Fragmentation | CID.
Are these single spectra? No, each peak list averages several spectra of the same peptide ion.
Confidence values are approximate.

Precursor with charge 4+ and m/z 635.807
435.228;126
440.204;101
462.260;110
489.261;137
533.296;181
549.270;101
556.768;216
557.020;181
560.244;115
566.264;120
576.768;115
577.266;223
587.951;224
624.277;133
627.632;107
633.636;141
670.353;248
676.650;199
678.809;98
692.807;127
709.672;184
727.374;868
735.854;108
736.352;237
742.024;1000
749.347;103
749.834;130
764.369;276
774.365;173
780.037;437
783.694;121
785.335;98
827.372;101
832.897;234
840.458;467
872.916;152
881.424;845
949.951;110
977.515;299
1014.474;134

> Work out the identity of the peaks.
int. NPVE at 440.204; y4 at 462.260; y9^2+ at 489.261; y5 at 533.296; y21^4+ at 556.768; y21^4+ iso1 at 557.020; y17^3+ at 587.951; b18^3+ at 624.277; y18^3+ at 633.636; y6 at 670.353; y19^3+ at 676.650; y20^3+ at 709.672; y7 at 727.374; y14^2+ at 735.854; y21^3+ at 742.024; y15^2+ at 764.369; y22^3+ at 780.037; y16^2+ at 832.897; y8 at 840.458; y17-17^2+ at 872.916; y17^2+ at 881.424; y18^2+ at 949.951; y9 at 977.515; y19^2+ at 1014.474

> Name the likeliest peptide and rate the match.
AMNPVEHPHGGGNHQHIGHASTVR, probability 99%